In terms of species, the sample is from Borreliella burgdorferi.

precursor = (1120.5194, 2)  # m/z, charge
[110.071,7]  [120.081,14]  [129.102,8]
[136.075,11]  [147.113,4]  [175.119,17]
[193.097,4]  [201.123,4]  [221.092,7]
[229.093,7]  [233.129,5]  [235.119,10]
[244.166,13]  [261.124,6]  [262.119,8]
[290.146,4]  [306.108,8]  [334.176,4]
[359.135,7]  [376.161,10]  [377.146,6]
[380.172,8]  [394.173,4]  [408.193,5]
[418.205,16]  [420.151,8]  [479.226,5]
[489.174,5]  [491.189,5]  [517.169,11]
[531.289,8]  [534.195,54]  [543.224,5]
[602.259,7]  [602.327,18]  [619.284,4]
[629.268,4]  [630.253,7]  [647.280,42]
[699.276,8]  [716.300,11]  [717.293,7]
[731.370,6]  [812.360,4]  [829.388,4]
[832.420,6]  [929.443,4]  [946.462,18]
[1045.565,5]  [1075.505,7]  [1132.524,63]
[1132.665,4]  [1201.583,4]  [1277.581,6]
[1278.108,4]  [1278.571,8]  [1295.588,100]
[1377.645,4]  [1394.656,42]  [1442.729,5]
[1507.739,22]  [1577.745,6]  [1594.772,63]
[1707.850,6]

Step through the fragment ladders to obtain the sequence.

Since the precursor at m/z 1120.5194 has charge 2+, its neutral mass is 2239.024 Da.

y series (read from the C-terminus; start 19.018, water plus a proton):
y1 175.119: +156.101 = R
y2 290.146: +115.027 = D
y3 418.205: +128.059 = Q
y4 531.289: +113.084 = L/I
y5 602.327: +71.038 = A
y6 731.370: +129.043 = E
y7 832.420: +101.050 = T
y8 946.462: +114.042 = N
y9 1075.505: +129.043 = E
y10 1132.524: +57.019 = G
y11 1295.588: +163.064 = Y
y12 1394.656: +99.068 = V
y13 1507.739: +113.083 = L/I
y14 1594.772: +87.033 = S
y15 1707.850: +113.078 = L/I
Gap from the last y ion to MH+: 532.18 = a gap that this step does not resolve

Partial sequence: [532.18 Da]LSLVYGENTEALQDR. I and L are not distinguished.

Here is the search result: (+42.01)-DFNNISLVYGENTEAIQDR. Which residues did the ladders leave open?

The gap of 532.18 is (+42.01)-DFNN, calculated 532.192.
Its calculated mass is 2239.039 Da, and the precursor gives 2239.024.

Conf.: 90%
Marked peaks:
175.12,y1 +R
290.15,y2 +D
418.21,y3 +Q
531.29,y4 +I
602.33,y5 +A
731.37,y6 +E
832.42,y7 +T
946.46,y8 +N
1075.51,y9 +E
1132.52,y10 +G
1295.59,y11 +Y
1394.66,y12 +V
1507.74,y13 +L
1594.77,y14 +S
1707.85,y15 +I
1278.57,y11-NH3
1577.75,y14-NH3
1277.58,b11-NH3
193.10,internal YG-CO
201.12,internal IS
221.09,internal YG
229.09,internal NN
262.12,internal FN
376.16,internal FNN
120.08,imm. F
136.08,imm. Y